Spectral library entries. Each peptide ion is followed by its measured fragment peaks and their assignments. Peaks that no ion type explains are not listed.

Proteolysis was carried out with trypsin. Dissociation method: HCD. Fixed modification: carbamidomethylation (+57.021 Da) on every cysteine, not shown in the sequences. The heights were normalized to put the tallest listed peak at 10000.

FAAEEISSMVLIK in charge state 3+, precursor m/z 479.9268
102.055: 1396 = imm E,
104.053: 1427 = imm M,
115.087: 477 = int. AA-CO,
120.081: 10000 = imm F,
129.102: 2656 = y1-H2O,
130.086: 1490 = y1-NH3,
143.082: 1058 = int. AA,
147.112: 2939 = y1,
173.092: 941 = int. AE-CO,
183.113: 374 = int. IS-H2O,
185.165: 707 = int. VL-CO,
191.085: 321 = int. SM-CO,
191.118: 1367 = a2,
199.180: 597 = int. LI-CO,
201.086: 1738 = int. AE,
201.125: 548 = int. IS,
213.160: 860 = int. VL,
219.079: 909 = int. SM,
219.112: 2025 = b2,
227.176: 330 = int. LI,
231.115: 635 = int. MV,
241.081: 417 = int. EE-H2O,
259.092: 932 = int. EE,
260.196: 1611 = y2,
288.100: 592 = int. SSM-H2O,
290.149: 719 = b3,
306.111: 676 = int. SSM,
318.147: 1034 = int. SMV,
330.129: 649 = int. AEE,
344.198: 517 = int. MVL,
373.280: 649 = y3,
405.179: 883 = int. SSMV,
419.192: 381 = b4,
431.228: 349 = int. SMVL,
472.342: 455 = y4,
520.238: 333 = a5,
548.234: 390 = b5,
603.391: 379 = y5,
690.418: 356 = y6,
777.448: 585 = y7
Match probability: 99%

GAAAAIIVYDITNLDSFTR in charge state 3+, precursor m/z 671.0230
143.081: 2527 = int. AA,
157.133: 2749 = int. AI-CO,
158.092: 2046 = y1-NH3,
175.119: 8018 = y1,
185.128: 2764 = int. AI,
185.165: 4482 = int. IV-CO,
197.128: 1350 = int. IT-H2O,
199.180: 2729 = int. II-CO,
200.103: 8784 = b3,
200.139: 1611 = int. NL-CO,
201.123: 7627 = int. DI-CO,
213.159: 3125 = int. IV,
214.118: 1952 = int. AAA,
215.139: 1377 = int. IT,
216.098: 1870 = int. TN,
227.175: 2603 = int. II,
228.134: 1478 = int. NL,
229.118: 2585 = int. DI,
235.108: 1603 = int. SF,
235.144: 1470 = int. VY-CO,
243.146: 1970 = a4,
256.166: 1636 = int. AAI,
259.139: 2107 = y2-NH3,
263.138: 1212 = int. VY,
271.140: 5483 = b4,
276.166: 1211 = y2,
279.097: 2208 = int. YD,
298.212: 1482 = int. AII,
314.184: 2764 = a5,
327.203: 1741 = int. AAAI,
342.177: 6636 = b5,
378.167: 2200 = int. VYD,
427.266: 1220 = a6,
455.261: 3118 = b6,
510.267: 10000 = y4,
568.346: 1271 = b7,
625.292: 6260 = y5,
738.375: 2262 = y6,
852.420: 3940 = y7,
953.467: 4358 = y8,
1066.556: 1826 = y9,
1181.568: 2185 = y10
Match probability: 99%

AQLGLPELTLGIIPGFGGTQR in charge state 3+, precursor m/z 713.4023
158.092: 1400 = y1-NH3,
175.119: 5142 = y1,
183.076: 1266 = b2-NH3,
200.103: 3367 = b2,
268.165: 812 = int. GLP,
284.196: 2271 = int. LGL,
340.187: 1281 = int. LPE,
370.208: 700 = b4,
410.208: 1732 = y8^2+,
483.293: 768 = b5,
518.269: 1677 = y5,
665.337: 1096 = y6,
722.357: 2742 = y7,
802.388: 771 = y8-NH3,
819.409: 10000 = y8,
932.492: 792 = y9,
1102.599: 841 = y11
Match probability: 99%

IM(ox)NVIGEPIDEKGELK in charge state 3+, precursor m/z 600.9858
129.102: 10000 = y1-H2O,
130.086: 3376 = y1-NH3,
147.113: 4824 = y1,
197.128: 3489 = b2-CH4SO,
260.196: 2337 = y2,
261.126: 3546 = b2,
311.171: 2089 = b3-CH4SO,
375.169: 2209 = b3,
446.258: 2437 = y4,
474.235: 1485 = b4,
514.785: 2313 = y9^2+,
574.357: 1416 = y5,
703.402: 1729 = y6,
818.426: 3108 = y7,
1028.561: 2742 = y9
Match probability: 99%